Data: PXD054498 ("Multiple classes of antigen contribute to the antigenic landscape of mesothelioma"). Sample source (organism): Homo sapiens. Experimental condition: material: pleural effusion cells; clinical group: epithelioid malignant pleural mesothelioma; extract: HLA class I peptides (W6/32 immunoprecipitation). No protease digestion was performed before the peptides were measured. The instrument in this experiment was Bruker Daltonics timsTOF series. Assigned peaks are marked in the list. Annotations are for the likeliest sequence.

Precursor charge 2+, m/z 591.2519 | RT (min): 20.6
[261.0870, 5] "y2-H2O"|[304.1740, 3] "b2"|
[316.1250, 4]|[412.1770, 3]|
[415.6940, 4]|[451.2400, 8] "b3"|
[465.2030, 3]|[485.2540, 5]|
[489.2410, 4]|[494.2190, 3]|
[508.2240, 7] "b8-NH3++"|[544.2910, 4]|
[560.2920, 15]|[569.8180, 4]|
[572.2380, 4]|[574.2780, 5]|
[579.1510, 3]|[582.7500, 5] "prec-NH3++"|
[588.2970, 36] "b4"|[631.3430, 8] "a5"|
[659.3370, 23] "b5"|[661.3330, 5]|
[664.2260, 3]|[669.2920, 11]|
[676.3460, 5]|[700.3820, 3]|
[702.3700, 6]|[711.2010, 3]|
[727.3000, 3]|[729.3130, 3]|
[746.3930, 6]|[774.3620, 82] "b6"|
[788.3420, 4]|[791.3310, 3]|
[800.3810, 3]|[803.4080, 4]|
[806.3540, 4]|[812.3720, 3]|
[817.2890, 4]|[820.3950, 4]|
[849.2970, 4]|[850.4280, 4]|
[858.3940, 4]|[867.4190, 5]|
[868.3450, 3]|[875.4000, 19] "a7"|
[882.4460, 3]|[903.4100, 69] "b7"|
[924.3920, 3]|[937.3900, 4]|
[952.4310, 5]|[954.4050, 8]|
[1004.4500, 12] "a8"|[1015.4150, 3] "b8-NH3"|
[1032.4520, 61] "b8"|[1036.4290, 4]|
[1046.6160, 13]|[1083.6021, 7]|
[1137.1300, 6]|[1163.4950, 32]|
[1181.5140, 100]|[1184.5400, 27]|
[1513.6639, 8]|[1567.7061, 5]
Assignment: FRFHADEEM
Chance of being right: 0.99
Modified residues: none
Elemental formula: C52H72N14O16S
Theoretical neutral mass: 1180.4971 Da
Precursor mass error: -6.7 ppm
Bonds covered: 7 of 8
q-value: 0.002
Source protein: Phosphatidylinositol 3,4,5-trisphosphate-dependent Rac exchanger 1 protein (PREX1, Q8TCU6)
Organism: Homo sapiens
Observed mass: 1180.489 Da
Order taken from the database: F1-R2